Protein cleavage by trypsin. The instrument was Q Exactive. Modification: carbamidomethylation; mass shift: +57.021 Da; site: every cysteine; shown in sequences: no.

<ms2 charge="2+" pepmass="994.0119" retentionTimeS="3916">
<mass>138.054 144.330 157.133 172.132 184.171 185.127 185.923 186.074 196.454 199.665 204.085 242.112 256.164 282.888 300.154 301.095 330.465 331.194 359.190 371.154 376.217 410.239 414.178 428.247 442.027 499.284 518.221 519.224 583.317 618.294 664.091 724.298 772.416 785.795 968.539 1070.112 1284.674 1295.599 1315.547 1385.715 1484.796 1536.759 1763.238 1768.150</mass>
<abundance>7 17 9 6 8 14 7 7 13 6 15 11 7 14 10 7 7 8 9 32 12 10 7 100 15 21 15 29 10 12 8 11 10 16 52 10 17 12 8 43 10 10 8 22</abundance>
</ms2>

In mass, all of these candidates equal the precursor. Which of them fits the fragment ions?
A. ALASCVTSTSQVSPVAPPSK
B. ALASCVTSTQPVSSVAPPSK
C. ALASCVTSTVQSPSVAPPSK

Answer: B

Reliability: very high
Peak annotations: 157.133 (a2) | 185.127 (b2) | 256.164 (b3) | 331.194 (y3) | 410.239 (y4-H2O) | 428.247 (y4) | 499.284 (y5) | 772.416 (y8) | 968.539 (y10) | 1284.674 (y13) | 1385.715 (y14) | 1484.796 (y15)